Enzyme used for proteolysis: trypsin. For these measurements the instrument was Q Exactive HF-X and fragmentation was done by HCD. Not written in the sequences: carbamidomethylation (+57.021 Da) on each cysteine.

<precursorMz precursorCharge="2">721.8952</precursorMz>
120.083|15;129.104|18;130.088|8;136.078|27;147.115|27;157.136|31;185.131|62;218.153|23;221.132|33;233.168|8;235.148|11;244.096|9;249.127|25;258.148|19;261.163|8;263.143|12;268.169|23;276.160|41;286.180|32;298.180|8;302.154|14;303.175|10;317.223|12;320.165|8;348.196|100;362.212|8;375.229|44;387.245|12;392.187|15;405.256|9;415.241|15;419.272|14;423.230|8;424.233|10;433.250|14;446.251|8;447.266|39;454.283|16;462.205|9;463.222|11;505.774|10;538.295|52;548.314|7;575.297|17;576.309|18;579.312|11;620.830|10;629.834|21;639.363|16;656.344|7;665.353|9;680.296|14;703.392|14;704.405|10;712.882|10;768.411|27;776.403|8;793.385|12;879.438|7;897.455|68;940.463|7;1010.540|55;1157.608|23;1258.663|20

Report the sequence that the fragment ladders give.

Precursor m/z = 721.8952, charge = 2+, neutral mass = 1441.776 Da.

y series | from C-terminus | start H2O + H+ (19.018):
y1 147.115: +128.097 = K
y2 218.153: +71.038 = A
y3 317.223: +99.070 = V
y4 454.283: +137.060 = H
y6 639.363: +185.080 = maybe A + N, or G + Q; order not shown
y7 768.411: +129.048 = E
y8 897.455: +129.044 = E
y9 1010.540: +113.085 = L/I
y10 1157.608: +147.068 = F
y11 1258.663: +101.055 = T
MH+ minus the last y ion: 184.12 = maybe A + L/I; order not shown

b series (read from the N-terminus; start 1.007, a proton):
b2 185.131: +184.124 = maybe A + L/I; order not shown
b3 286.180: +101.049 = T
b4 433.250: +147.070 = F

These singly charged ions give only part of the sequence: (184.124 Da)TFLEE(185.080 Da)HVAK. Any L could be I.

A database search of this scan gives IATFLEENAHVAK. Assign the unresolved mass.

The gap of 184.124 is IA, calculated 184.121.
The gap of 185.080 is NA, calculated 185.080.
Calculated mass 1441.757 Da; observed 1441.776 Da.

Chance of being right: 99%
Peaks accounted for:
120.083 → Imm-F
129.104 → y1-H2O
130.088 → y1-NH3
147.115 → y1
157.136 → a2
185.131 → b2
218.153 → y2
221.132 → int. TF-CO
233.168 → int. FL-CO
244.096 → int. EN
249.127 → int. TF
261.163 → int. FL
268.169 → b3-H2O
286.180 → b3
302.154 → int. ATF-H2O
317.223 → y3
320.165 → int. ATF
362.212 → int. TFL
405.256 → a4
415.241 → b4-H2O
433.250 → b4
454.283 → y4
505.774 → y9^2
579.312 → y10^2
620.830 → y11-H2O^2
629.834 → y11^2
639.363 → y6
656.344 → y12-H2O^2
665.353 → y12^2
768.411 → y7
879.438 → y8-H2O
897.455 → y8
1010.540 → y9
1157.608 → y10
1258.663 → y11